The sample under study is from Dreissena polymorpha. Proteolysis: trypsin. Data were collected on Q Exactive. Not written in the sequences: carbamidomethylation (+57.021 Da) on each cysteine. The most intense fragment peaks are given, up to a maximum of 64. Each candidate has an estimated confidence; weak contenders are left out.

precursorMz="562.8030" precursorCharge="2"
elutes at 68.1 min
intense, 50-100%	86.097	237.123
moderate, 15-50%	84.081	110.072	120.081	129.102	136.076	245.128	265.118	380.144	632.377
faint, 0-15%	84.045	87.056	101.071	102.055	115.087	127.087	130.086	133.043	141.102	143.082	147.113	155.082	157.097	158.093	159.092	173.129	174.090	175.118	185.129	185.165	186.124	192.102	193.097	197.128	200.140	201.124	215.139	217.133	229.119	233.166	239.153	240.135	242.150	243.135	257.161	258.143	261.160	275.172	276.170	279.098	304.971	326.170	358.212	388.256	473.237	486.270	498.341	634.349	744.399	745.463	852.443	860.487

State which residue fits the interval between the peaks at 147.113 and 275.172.
Peak-to-peak difference 128.059; matches glutamine (Q), residue mass 128.059.

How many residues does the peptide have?
9 residues long.

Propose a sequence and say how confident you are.
TYDIPFIQK
Estimated probability: 99%

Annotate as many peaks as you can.
84.045 -> immonium Q-NH3; 84.081 -> immonium K-NH3; 86.097 -> immonium L/I; 101.071 -> immonium Q; 120.081 -> immonium F; 129.102 -> y1-H2O; 130.086 -> y1-NH3; 136.076 -> immonium Y; 147.113 -> y1; 201.124 -> int DI-CO; 217.133 -> int PF-CO; 229.119 -> int DI; 233.166 -> int FI-CO; 237.123 -> a2; 242.150 -> int IQ; 245.128 -> int PF; 257.161 -> y2-H2O; 258.143 -> y2-NH3; 261.160 -> int FI; 265.118 -> b2; 275.172 -> y2; 279.098 -> int YD; 326.170 -> int DIP; 358.212 -> int IPF; 380.144 -> b3; 388.256 -> y3; 473.237 -> int DIPF; 486.270 -> int PFIQ; 632.377 -> y5; 745.463 -> y6; 860.487 -> y7